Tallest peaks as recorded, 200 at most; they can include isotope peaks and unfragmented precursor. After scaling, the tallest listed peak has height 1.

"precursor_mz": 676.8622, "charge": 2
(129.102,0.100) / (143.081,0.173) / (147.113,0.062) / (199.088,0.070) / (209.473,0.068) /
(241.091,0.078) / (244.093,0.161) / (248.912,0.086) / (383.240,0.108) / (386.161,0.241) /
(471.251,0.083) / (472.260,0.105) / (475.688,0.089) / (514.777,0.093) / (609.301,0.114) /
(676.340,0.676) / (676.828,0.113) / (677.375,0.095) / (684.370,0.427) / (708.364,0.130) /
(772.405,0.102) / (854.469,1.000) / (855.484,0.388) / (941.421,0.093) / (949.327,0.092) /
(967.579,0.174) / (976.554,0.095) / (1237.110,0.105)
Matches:
1. AAENIGITAEHVK (confidence 0.99)
Mods: none | Molecular formula: C58H97N17O20 | Theoretical neutral mass: 1351.7096 Da | Error: +0.2 ppm | Bonds covered: 6 of 12 | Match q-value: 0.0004 | Measured neutral mass: 1351.710 Da
Peak assignments: 147.11 y1 +K, 383.24 y3 +HV, 684.37 y6 +TAE, 854.47 y8 +GI, 143.08 b2 +AA, 386.16 b4 +EN, 129.10 y1-H2O, 244.09 internal EN

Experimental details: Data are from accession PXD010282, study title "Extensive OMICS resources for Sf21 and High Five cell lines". The study's record names Spodoptera frugiperda and Trichoplusia ni. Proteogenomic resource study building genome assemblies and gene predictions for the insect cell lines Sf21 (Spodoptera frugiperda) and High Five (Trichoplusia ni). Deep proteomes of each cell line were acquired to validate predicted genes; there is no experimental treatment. Sample conditions: strain: High Five; material: cells; extract: tryptic peptides, high pH reversed-phase prefractionated; method: MaxQuant Andromeda peak list, HCD FTMS. Proteins were subjected to digestion with trypsin. These are deconvoluted peaks, so an ion of higher charge, the precursor included, can appear at its 1+ m/z.